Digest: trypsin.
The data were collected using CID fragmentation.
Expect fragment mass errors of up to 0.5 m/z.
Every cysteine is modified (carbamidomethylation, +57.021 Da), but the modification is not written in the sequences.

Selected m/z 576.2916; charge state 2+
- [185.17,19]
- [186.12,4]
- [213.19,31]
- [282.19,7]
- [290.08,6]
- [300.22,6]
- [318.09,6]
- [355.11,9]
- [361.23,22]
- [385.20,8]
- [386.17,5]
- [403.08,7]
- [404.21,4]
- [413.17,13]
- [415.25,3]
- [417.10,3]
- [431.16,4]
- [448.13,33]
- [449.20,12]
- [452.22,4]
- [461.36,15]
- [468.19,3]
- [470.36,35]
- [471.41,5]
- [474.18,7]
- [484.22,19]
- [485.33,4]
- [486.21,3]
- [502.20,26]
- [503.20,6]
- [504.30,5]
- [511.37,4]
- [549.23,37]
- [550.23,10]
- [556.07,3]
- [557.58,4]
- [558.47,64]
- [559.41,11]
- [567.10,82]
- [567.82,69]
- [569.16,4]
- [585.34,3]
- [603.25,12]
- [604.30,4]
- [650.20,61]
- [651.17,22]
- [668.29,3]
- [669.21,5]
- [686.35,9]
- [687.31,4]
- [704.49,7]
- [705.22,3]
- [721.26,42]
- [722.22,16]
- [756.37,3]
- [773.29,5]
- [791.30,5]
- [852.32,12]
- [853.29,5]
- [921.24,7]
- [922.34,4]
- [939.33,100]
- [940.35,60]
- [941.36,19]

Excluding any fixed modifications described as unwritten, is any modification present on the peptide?
No, none.

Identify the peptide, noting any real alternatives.
LVSMATTSADR [confident]

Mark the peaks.
y9 (939.33); precursor-H2O^2 (567.10); y6 (650.20); y9 isotope (940.35); y7 (721.26); y5 (549.23); y9^2 (470.36); y4 (448.13); b2 (213.19); b5 (502.20); y3 or y7^2 (361.23); y6 isotope (651.17); a2 (185.17); b5-H2O (484.22); y7 isotope (722.22); y9-H2O^2 (461.36); b4-H2O (413.17); y8 (852.32); y4 isotope (449.20); b6 (603.25); y5 isotope (550.23); b7-H2O (686.35); a5 (474.18); b3-H2O (282.19); a4 (403.08); y2 (290.08); b3 (300.22); b5 isotope (503.20); y8 isotope (853.29); b8-H2O (773.29); b8 (791.30); b5-H2O isotope (485.33); b7-H2O isotope (687.31); b6 isotope (604.30); b6-H2O (585.34)

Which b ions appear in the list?
b2, b3, b5, b6 and b8.

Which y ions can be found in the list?
y2, y4, y5, y6, y7, y8 and y9.

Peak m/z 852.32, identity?
mz=852.32; ion=y8; description=the last 8 residues (MATTSADR), charge 1+

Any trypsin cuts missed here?
No missed sites.